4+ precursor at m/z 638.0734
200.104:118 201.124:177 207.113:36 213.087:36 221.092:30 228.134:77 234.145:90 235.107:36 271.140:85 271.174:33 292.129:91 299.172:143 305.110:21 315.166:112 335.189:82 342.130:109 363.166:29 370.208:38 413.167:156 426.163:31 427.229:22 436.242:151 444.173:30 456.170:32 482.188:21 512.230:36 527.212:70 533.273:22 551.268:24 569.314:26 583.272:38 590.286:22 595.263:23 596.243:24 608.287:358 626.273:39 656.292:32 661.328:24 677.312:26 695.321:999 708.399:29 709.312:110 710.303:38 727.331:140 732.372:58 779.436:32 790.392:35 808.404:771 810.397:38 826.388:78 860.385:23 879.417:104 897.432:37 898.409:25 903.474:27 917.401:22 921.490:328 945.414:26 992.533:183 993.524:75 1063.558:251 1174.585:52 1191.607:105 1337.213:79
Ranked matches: {"SINPDEAVAYGAAVQAAILSGDTTSK": 0.99}
Chemical formula: C109H177N29O41; Calculated mass: 2548.2657 Da; Matched intensity: 87%; Cleavages seen: 17 of 25; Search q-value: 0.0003; Protein match: Hsp70-like protein (BJF96_g302, A0A2J8E5I6); Residues: 363-388; Taxon: Verticillium dahliae; Neutral mass: 2548.264 Da
Interpreted peaks: 200.104 -> internal QA, 201.124 -> b2, 207.113 -> internal AY-CO, 213.087 -> internal PD, 221.092 -> internal YG, 228.134 -> internal IN, 234.145 -> y2, 235.107 -> internal AY, 271.140 -> internal QAA, 292.129 -> internal AYG, 299.172 -> internal AVQ, 315.166 -> b3, 335.189 -> y3, 342.130 -> internal PDE, 363.166 -> internal AYGA, 370.208 -> internal AAVQ, 413.167 -> internal PDEA, 436.242 -> y4, 456.170 -> internal NPDE, 551.268 -> y5, 583.272 -> internal PDEAVA, 590.286 -> y6-H2O, 608.287 -> y6, 656.292 -> b6, 677.312 -> y7-H2O, 695.321 -> y7, 709.312 -> b7-H2O, 710.303 -> b7-NH3, 727.331 -> b7, 790.392 -> y8-H2O, 808.404 -> y8, 826.388 -> b8, 879.417 -> b9-H2O, 897.432 -> b9, 903.474 -> y9-H2O, 921.490 -> y9, 992.533 -> y10, 1063.558 -> y11, 1174.585 -> y12-NH3, 1191.607 -> y12

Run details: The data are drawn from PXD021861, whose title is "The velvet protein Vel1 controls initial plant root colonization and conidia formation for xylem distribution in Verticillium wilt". Taxonomy: Verticillium dahliae JR2. Sample details: strain: JR2; material: mycelium; medium: potato dextrose medium; time: 72 h growth; extract: GFP-Trap affinity pull-down. The digestion used trypsin. The peptides were measured on Q Exactive HF. These are deconvoluted peaks, so an ion of higher charge, the precursor included, can appear at its 1+ m/z.